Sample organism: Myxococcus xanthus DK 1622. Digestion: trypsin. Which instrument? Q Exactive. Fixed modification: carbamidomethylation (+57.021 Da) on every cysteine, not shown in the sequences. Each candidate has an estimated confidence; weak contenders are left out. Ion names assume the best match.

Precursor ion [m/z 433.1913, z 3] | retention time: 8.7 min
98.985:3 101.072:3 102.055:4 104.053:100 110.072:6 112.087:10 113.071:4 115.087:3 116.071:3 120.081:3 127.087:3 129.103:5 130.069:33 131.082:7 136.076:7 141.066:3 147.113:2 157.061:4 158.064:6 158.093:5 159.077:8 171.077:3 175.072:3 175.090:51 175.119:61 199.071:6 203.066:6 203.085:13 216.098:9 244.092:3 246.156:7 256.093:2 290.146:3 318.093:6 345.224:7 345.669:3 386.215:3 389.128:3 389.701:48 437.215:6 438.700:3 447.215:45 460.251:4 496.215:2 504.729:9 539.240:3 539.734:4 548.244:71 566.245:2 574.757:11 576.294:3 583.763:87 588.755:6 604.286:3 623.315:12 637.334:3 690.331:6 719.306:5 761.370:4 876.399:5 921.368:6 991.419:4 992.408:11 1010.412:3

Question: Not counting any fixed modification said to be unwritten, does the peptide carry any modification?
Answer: No modifications to list.

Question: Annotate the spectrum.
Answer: 175.119: y1, 290.146: y2, 437.215: y3, 389.701: y6++, 447.215: y7++, 504.729: y8++, 548.244: y9++, 583.763: y10++, 203.085: b2, 158.093: y1-NH3, 576.294: y4-NH3, 690.331: y5-NH3, 345.669: y5-NH3++, 761.370: y6-NH3, 876.399: y7-NH3, 438.700: y7-NH3++, 991.419: y8-NH3, 496.215: y8-NH3++, 539.240: y9-H2O++, 539.734: y9-NH3++, 574.757: y10-H2O++, 175.090: a2, 131.082: int(AS-CO), 141.066: int(AS-H2O), 159.077: int(AS), 175.072: int(SD-CO), 203.066: int(SD), 318.093: int(SDD), 389.128: int(ASDD), 104.053: Imm-M, 112.087: Imm-R-NH3, 120.081: Imm-F

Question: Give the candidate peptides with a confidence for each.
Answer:
- MASDDANRFDR: 0.99